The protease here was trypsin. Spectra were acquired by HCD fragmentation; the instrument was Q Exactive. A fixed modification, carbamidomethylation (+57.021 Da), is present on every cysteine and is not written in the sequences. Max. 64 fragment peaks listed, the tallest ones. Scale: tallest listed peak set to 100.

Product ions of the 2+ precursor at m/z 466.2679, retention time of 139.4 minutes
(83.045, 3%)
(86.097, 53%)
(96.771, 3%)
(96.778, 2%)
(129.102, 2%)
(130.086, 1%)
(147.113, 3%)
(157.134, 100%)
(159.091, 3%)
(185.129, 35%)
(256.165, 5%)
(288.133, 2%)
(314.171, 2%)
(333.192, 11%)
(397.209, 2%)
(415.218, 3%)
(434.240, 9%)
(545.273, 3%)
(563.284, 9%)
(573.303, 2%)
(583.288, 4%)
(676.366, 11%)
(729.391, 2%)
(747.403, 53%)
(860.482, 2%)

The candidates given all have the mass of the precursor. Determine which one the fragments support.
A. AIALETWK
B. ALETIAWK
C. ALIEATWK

Answer: A (AIALETWK). Looking at matched b and y ions, we get 9 for A, 7 for B and 6 for C.

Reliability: 0.99
Marked peaks:
imm. L/I: 86.097
y1-H2O: 129.102
y1-NH3: 130.086
y1: 147.113
a2: 157.134
imm. W: 159.091
b2: 185.129
b3: 256.165
internal TW: 288.133
internal ALE: 314.171
y2: 333.192
internal ALET: 415.218
y3: 434.240
y4-H2O: 545.273
y4: 563.284
y5: 676.366
y6-H2O: 729.391
y6: 747.403
y7: 860.482